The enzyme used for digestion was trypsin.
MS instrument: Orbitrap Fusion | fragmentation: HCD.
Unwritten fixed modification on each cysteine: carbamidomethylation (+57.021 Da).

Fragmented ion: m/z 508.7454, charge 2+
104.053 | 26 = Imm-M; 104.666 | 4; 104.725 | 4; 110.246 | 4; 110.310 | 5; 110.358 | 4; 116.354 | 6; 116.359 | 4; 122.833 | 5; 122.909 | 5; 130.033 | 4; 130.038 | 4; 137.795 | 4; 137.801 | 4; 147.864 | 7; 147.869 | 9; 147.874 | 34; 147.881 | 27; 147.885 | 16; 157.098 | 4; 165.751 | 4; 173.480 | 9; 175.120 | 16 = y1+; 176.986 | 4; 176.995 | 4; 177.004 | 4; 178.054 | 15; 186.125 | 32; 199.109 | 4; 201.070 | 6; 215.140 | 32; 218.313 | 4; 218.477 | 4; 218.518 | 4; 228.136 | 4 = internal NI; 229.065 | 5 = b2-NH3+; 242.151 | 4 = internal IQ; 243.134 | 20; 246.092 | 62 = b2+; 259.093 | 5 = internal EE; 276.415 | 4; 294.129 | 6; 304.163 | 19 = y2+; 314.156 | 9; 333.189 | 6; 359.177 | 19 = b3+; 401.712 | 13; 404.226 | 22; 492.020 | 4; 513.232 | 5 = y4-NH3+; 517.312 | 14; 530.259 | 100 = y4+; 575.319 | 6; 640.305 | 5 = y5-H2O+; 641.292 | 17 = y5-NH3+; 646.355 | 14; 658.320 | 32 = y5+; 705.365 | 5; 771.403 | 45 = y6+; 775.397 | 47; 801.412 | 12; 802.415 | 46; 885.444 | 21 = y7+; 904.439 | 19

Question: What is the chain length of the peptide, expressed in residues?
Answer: 8 residues in total.

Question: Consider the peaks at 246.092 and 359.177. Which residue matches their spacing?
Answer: Observed 113.085, residue mass 113.084, matched to leucine or isoleucine (L/I).

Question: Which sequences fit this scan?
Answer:
1. MNIQPEER (0.99)

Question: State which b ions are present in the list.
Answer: b2 and b3.

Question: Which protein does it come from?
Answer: Adenylyl-sulphate reductase, alpha subunit (aprA, Q72DT2), residues 396 to 403.

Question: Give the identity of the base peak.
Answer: Peak at m/z 530.259, assigned y4+: the last 4 residues (PEER), charge 1+.

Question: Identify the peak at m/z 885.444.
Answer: The ion y7+ gives the peak at m/z 885.444; it corresponds to the last 7 residues (NIQPEER), charge 1+.